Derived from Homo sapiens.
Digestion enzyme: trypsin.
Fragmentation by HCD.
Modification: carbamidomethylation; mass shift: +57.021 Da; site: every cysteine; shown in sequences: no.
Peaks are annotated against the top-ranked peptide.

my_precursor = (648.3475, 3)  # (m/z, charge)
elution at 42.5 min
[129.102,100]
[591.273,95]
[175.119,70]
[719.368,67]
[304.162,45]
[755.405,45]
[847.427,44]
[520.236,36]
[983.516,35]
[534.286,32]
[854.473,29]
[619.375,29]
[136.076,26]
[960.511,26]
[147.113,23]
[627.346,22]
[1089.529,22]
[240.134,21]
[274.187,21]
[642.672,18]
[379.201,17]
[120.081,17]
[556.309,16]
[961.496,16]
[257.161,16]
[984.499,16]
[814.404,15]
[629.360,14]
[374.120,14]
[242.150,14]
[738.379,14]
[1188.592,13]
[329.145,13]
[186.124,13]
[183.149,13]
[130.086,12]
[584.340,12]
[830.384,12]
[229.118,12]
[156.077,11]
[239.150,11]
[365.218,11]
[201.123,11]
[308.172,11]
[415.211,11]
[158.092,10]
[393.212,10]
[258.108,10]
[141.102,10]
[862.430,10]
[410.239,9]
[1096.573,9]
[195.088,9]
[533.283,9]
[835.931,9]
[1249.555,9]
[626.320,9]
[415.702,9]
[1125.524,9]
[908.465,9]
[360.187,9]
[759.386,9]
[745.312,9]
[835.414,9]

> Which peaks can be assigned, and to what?
y1 = 175.119; y2 = 304.162; y4 = 520.236; y5 = 591.273; y6 = 719.368; y6++ = 360.187; y7 = 847.427; y8 = 960.511; b2 = 186.124; b5 = 556.309; b6 = 627.346; b7 = 755.405; b8 = 854.473; b9 = 983.516; y1-NH3 = 158.092; y7-H2O++ = 415.211; y7-NH3++ = 415.702; y14-NH3++ = 814.404; b3-H2O++ = 141.102; b4-NH3 = 410.239; b7-NH3 = 738.379; prec-NH3+++ = 642.672; internal VE-CO = 201.123; internal VE = 229.118; internal IQ = 242.150; internal QK = 257.161; internal QE = 258.108; internal QEA = 329.145

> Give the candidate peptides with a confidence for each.
KGIQEAQVELQKASEER
Confidence in the match: confident

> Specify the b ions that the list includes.
b2, b5, b6, b7, b8 and b9.